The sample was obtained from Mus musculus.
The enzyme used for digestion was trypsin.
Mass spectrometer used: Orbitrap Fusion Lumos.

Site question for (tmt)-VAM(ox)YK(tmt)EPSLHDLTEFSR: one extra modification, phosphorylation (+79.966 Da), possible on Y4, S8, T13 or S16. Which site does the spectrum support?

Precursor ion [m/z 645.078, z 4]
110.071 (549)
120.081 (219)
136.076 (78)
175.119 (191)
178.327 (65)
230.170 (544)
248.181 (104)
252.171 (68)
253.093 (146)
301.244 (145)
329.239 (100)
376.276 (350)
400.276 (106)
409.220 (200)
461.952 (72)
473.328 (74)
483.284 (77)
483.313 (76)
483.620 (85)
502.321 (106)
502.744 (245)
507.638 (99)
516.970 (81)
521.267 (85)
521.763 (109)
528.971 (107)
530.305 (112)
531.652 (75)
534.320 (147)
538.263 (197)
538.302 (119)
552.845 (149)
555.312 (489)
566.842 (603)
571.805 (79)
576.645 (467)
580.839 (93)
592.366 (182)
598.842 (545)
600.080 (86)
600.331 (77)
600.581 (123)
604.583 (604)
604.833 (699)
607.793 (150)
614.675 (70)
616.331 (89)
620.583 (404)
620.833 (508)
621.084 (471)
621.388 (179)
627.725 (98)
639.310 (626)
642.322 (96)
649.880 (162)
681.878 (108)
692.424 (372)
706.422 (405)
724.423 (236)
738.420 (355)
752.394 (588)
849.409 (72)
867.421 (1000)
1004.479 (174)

Evidence: b5^2 at 534.320 and b6^2 at 598.842. Fits S8. Does not fit Y4. The signal assigned to y5 at 639.310, y6 at 752.394 and y7 at 867.421 is compatible with S8 and not with T13. Putting the modification on S8 matches y5 at 639.310, y6 at 752.394 and y7 at 867.421; putting it on S16 does not. The residue carrying it is S8: (tmt)-VAM(ox)YK(tmt)EPS(ph)LHDLTEFSR.

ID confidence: 0.99
Peak annotations: 110.07 Imm-H; 120.08 Imm-F; 136.08 Imm-Y; 175.12 y1; 230.17 cleaved tag; 253.09 int. HD; 301.24 a1; 329.24 b1; 400.28 b2; 409.22 y3; 483.31 b3-CH4SO; 502.74 y8^2; 534.32 b5^2; 538.26 y4; 598.84 b6^2; 620.58 precursor-H3PO4^4; 620.83 precursor-H3PO4^4 iso1; 621.08 precursor-H3PO4^4 iso2; 639.31 y5; 642.32 y11-H3PO4^2; 681.88 b8-H3PO4^2; 738.42 b9-H3PO4^2; 752.39 y6; 849.41 y7-H2O; 867.42 y7; 1004.48 y8